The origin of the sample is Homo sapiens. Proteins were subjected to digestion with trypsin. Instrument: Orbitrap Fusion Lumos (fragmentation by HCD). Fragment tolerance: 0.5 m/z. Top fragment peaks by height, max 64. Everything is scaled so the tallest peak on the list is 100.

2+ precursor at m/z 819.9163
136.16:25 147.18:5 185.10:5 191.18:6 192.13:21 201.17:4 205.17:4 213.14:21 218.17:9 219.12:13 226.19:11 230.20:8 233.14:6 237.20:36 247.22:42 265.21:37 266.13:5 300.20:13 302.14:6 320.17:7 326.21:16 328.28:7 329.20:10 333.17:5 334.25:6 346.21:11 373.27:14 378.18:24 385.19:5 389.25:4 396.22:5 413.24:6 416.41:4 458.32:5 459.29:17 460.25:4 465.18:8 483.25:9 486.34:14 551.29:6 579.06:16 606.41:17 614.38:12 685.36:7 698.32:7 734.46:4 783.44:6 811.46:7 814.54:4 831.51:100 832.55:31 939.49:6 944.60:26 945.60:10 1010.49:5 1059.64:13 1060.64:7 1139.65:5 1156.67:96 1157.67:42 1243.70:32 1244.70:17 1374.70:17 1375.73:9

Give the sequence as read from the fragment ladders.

The precursor sits at m/z 819.9163 with charge 2+, so the neutral mass is 1637.818 Da.

From a start of water plus a proton (19.018), the y ions read from the C-terminal end:
y1 147.18: +128.16 = K/Q
y2 218.17: +70.99 = A
y3 346.21: +128.04 = K/Q
y4 459.29: +113.08 = L/I
y5 606.41: +147.12 = F
y6 734.46: +128.05 = K/Q
y7 831.51: +97.05 = P
y8 944.60: +113.09 = L/I
y9 1059.64: +115.04 = D
y10 1156.67: +97.03 = P
y11 1243.70: +87.03 = S
y12 1374.70: +131.00 = M
MH+ exceeds the last y ion by 264.13, corresponding to possibly T + Y (order not shown)

The b-ion series, read from the N-terminus, with a start of 1.007 (one proton):
b2 265.21: +264.20 = possibly T + Y (order not shown)
b3 396.22: +131.01 = M
b4 483.25: +87.03 = S

These steps get as far as {264.20}MSPDLP(K/Q)FL(K/Q)A(K/Q), leaving the gaps open. Read L as L or I.

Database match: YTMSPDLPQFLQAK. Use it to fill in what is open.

- YT: calculated 264.111, observed 264.20
Peptide mass: 1637.812 Da (calculated).

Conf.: confident, 99%
Identified fragments: 831.51 -> y7+; 1156.67 -> y10+; 1157.67 -> y10+ M+1; 247.22 -> b2-H2O+; 265.21 -> b2+; 237.20 -> a2+; 1243.70 -> y11+; 832.55 -> y7+ M+1; 944.60 -> y8+; 378.18 -> b3-H2O+; 459.29 -> y4+; 1374.70 -> y12+; 606.41 -> y5+; 1244.70 -> y11+ M+1; 579.06 -> y10++; 1059.64 -> y9+; 346.21 -> y3+; 329.20 -> y3-NH3+; 945.60 -> y8+ M+1; 1375.73 -> y12+ M+1; 483.25 -> b4+; 218.17 -> y2+; 465.18 -> b4-H2O+; 1060.64 -> y9+ M+1; 328.28 -> y3-H2O+; 1139.65 -> y10-NH3+; 147.18 -> y1+; 396.22 -> b3+; 201.17 -> y2-NH3+; 734.46 -> y6+; 460.25 -> y4+ M+1; 416.41 -> y7++; 814.54 -> y7-NH3+